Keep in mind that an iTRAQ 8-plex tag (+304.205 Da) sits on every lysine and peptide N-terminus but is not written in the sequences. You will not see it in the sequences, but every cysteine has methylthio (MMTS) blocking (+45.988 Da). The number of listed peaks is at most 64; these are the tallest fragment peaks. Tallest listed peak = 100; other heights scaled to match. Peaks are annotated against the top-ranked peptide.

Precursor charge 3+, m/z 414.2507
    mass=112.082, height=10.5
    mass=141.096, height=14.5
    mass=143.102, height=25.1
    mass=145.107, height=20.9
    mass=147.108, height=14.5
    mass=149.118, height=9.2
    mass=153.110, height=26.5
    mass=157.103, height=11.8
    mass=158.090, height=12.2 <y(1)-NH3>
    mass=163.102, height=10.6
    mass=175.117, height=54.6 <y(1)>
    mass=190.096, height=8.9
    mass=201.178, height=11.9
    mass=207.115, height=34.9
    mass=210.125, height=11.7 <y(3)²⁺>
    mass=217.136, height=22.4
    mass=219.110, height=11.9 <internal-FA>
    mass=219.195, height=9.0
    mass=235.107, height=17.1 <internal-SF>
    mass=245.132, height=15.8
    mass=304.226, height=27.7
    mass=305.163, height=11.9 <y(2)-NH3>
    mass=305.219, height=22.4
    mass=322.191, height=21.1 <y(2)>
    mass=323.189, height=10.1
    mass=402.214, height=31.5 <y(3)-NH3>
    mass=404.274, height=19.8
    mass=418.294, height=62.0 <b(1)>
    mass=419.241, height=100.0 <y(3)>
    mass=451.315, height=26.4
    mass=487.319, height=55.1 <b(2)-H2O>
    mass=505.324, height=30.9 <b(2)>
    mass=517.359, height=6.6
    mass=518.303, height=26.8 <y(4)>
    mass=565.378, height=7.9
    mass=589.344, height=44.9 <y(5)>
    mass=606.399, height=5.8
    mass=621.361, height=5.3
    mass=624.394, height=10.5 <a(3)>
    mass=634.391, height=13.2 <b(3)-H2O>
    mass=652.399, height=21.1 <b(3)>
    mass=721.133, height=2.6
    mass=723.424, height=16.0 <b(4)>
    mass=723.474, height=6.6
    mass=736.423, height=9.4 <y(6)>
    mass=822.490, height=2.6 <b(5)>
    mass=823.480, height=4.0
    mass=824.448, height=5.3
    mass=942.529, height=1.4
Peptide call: LSFAVPFR
Match confidence: 99%
Mods: only the fixed ones | Chemical formula: C53[13C]7H93N14[15N]O13 | Mass error: +1.6 ppm | Bonds covered: 7 of 7 | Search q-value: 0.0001 | Taxon: Homo sapiens | Measured neutral mass: 1239.730 Da | Order not shown by the fragments: none

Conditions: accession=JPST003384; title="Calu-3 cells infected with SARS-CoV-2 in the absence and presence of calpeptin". The sample was prepared from Homo sapiens. The sample: strain: Calu-3; material: cells. Protein digestion was performed with trypsin. MS/MS acquired on TripleTOF 5600.